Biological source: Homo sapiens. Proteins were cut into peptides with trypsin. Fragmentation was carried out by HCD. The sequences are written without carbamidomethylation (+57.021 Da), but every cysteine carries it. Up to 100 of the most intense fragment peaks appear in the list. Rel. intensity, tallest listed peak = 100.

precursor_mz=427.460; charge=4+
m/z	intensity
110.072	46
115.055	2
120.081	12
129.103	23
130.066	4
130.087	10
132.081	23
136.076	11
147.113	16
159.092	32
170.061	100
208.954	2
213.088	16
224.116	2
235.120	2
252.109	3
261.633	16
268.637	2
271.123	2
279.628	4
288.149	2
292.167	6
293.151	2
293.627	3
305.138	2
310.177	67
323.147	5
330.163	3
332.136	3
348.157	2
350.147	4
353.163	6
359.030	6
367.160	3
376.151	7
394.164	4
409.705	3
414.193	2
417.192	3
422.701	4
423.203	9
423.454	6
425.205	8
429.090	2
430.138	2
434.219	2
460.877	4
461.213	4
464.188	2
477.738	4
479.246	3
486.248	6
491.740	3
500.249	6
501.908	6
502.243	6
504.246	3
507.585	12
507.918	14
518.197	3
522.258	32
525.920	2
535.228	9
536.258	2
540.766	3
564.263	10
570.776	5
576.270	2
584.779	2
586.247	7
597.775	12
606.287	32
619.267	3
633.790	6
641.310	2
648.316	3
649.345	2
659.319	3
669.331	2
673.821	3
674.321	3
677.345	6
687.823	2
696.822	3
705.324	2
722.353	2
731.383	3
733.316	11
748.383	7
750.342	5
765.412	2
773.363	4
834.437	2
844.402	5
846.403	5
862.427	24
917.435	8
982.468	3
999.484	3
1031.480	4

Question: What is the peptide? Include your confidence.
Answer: WMREFIANHPDYK
Conf.: secure

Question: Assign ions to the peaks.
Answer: Imm-H (110.07), Imm-F (120.08), y1-18 (129.10), y1-17 (130.09), Imm-Y (136.08), y1 (147.11), Imm-W (159.09), int PD (213.09), int NH-28 (224.12), int HP (235.12), int NH (252.11), y4^2+ (261.63), int MR (288.15), y2-18 (292.17), y2-17 (293.15), b4-17^2+ (293.63), y2 (310.18), int ANH (323.15), y5^2+ (330.16), int HPD (350.15), b5-17^2+ (367.16), int PDY (376.15), y7-17^2+ (414.19), int MRE (417.19), y7^2+ (422.70), p-17^4+ (423.20), p-17^4+ isotope (423.45), y3 (425.21), int NHPD (464.19), y8^2+ (479.25), y4-18 (504.25), y12^3+ (507.59), y12^3+ isotope (507.92), y4 (522.26), int MREF (564.26), b9-17^2+ (584.78), b4-17 (586.25), y5-18 (641.31), y5 (659.32), a5 (722.35), b5-17 (733.32), b5 (750.34), y6 (773.36), y7 (844.40), b6-17 (846.40), b7-17 (917.44), b8-17 (1031.48)

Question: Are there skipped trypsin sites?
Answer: The chain stayed uncut after R3, which makes 1.